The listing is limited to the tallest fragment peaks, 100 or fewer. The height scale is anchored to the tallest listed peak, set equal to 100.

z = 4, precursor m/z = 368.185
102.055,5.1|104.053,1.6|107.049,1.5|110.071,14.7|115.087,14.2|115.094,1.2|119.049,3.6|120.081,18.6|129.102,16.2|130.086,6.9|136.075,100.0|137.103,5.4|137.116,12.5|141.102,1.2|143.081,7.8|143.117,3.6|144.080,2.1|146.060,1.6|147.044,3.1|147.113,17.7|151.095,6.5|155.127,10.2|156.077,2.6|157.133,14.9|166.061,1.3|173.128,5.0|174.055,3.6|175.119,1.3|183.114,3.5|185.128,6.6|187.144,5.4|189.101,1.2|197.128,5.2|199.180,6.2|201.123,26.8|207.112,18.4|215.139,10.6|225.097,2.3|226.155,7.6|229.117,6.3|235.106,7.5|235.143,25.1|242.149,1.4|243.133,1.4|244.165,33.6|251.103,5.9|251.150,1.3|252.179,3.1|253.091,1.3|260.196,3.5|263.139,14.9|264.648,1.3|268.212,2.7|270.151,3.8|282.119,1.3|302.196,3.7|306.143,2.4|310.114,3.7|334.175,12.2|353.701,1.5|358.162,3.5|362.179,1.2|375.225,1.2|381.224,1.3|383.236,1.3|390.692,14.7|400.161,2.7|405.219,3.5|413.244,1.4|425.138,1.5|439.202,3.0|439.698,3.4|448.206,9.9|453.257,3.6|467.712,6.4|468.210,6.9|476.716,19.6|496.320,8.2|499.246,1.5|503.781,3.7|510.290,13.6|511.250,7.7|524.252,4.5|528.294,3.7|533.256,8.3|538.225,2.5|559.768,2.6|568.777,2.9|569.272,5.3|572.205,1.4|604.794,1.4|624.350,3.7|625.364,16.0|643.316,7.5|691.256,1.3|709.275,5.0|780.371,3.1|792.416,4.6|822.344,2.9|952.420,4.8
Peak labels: 147.113 -> y1 +K | 244.165 -> y2 +P | 381.224 -> y3 +H | 528.294 -> y4 +F | 264.648 -> y4(2+) | 643.316 -> y5 +D | 780.371 -> y6 +H | 390.692 -> y6(2+) | 448.206 -> y7(2+) +N[+0.9840] | 952.420 -> y8 +G | 476.716 -> y8(2+) | 533.256 -> y9(2+) +L | 568.777 -> y10(2+) +A | 263.139 -> b2 +VY | 334.175 -> b3 +A | 129.102 -> y1-18 | 130.086 -> y1-17 | 226.155 -> y2-18 | 439.202 -> y7-18(2+) | 467.712 -> y8-18(2+) | 524.252 -> y9-18(2+) | 559.768 -> y10-18(2+) | 235.143 -> a2 | 115.087 -> int AA-28 | 143.081 -> int AA | 157.133 -> int AL-28 | 185.128 -> int AL | 207.112 -> int YA-28 | 225.097 -> int N[+0.9840]H-28 | 235.106 -> int YA | 242.149 -> int ALG | 253.091 -> int N[+0.9840]H | 306.143 -> int YAA | 310.114 -> int GN[+0.9840]H | 400.161 -> int HDF | 425.138 -> int GN[+0.9840]HD | 110.071 -> H immonium | 120.081 -> F immonium | 136.075 -> Y immonium | 468.210 -> y8-18(2+)+i
Peptide call: VYAALGN[+0.9840]HDFHPK (confident)
Calculated monoisotopic mass: 1468.7099 Da
Matched intensity: 63%
Bonds covered: 11 of 12
Stretches of unproven order: V1-Y2

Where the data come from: The sample comes from Homo sapiens. The study characterizes the proteome of gland-confined prostate tumors and adjacent non-malignant prostate tissue from formalin-fixed paraffin-embedded radical prostatectomy specimens. Tissue lysates were quantified against a Super-SILAC spike-in standard and fractionated by strong anion exchange; this part holds fractions from four specimens. Sample conditions: material: prostate tissue (FFPE); method: Super-SILAC spike-in, Q Exactive; extract: whole cell protein extract, FASP, SAX fractionated. The peptides come from proteins digested with trypsin. Peptide fragmentation: HCD.